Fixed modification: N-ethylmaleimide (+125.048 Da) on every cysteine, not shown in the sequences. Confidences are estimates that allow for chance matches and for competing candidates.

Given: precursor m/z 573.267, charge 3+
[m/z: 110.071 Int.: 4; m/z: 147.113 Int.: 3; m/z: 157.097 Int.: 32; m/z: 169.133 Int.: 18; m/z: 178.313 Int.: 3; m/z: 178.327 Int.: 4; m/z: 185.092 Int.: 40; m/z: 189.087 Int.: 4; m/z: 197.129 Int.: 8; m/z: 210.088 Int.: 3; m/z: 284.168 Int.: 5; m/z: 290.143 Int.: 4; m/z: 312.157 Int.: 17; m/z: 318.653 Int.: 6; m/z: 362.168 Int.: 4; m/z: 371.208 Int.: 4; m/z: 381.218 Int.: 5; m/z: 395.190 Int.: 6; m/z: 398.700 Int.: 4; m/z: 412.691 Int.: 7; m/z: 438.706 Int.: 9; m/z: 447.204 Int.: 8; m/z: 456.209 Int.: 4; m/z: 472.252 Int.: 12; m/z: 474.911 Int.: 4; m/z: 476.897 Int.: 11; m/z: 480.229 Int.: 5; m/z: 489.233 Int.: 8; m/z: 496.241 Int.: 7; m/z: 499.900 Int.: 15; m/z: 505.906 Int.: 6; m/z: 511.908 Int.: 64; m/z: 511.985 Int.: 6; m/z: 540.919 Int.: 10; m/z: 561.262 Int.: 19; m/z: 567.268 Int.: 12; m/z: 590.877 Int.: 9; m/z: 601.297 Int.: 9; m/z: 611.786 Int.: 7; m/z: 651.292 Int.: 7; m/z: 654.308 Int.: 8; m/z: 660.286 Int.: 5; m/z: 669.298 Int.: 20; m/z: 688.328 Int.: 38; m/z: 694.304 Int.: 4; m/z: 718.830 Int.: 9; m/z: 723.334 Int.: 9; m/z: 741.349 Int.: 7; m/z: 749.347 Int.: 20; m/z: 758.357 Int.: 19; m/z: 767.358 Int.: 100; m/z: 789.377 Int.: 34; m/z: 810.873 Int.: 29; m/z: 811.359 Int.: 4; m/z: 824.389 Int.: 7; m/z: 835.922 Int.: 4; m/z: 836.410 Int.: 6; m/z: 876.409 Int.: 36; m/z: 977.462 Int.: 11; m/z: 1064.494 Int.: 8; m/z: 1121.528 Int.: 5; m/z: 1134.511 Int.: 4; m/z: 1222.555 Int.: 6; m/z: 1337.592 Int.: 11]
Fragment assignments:
147.11	y1
284.17	y2
371.21	y3
472.25	y4
601.30	y5
688.33	y6
789.38	y7
395.19	y7²⁺
876.41	y8
438.71	y8²⁺
977.46	y9
489.23	y9²⁺
1064.49	y10
1121.53	y11
561.26	y11²⁺
1222.56	y12
611.79	y12²⁺
1337.59	y13
669.30	y13²⁺
718.83	y14²⁺
767.36	y15²⁺
511.91	y15³⁺
810.87	y16²⁺
540.92	y16³⁺
185.09	b2
381.22	b4
496.24	b5
654.31	b7
741.35	b8
480.23	y9-H2O²⁺
660.29	y13-H2O²⁺
758.36	y15-H2O²⁺
723.33	b8-H2O
824.39	b9-H2O
157.10	a2
567.27	prec-H2O³⁺
169.13	internal-PV-CO
189.09	internal-ST
197.13	internal-PV
312.16	internal-PVD
110.07	imm H
Suggested sequence: PSPVDTGSTSTSETSHK (prob. 0.99)
PTMs: none
Chemical formula: C69H112N20O31
Calculated mass: 1716.7802 Da
Share of listed intensity explained: 82%
Bonds covered: 16 of 16
From protein: BY PROTMAP: gi|472588551|gb|EMS26023.1| Zn(2)-C6 transcription factor [Rhodosporidium toruloides NP11] gi|647396340|emb|CDR38431.1| RHTO0S03e09450g1_1 [Rhodosporidium toruloides] (FGENESH: predicted gene_1.482, A0A0K3CBV3)
Protein's organism: Rhodotorula toruloides
Precursor neutral mass: 1716.779 Da
Order not fixed by the main ion series: none

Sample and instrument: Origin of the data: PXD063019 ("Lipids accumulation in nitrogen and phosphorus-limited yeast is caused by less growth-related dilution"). Species in the dataset: Yarrowia lipolytica and Rhodotorula toruloides. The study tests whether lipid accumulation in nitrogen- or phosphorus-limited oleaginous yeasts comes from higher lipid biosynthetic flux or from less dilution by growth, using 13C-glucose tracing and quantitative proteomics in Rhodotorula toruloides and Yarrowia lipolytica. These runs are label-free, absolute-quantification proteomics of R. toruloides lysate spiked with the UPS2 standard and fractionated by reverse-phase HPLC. Sample conditions: strain: IFO0880; material: cells; method: label-free data-dependent acquisition, Orbitrap Fusion Lumos. Digestion protease: trypsin. Precursor fragmentation: HCD.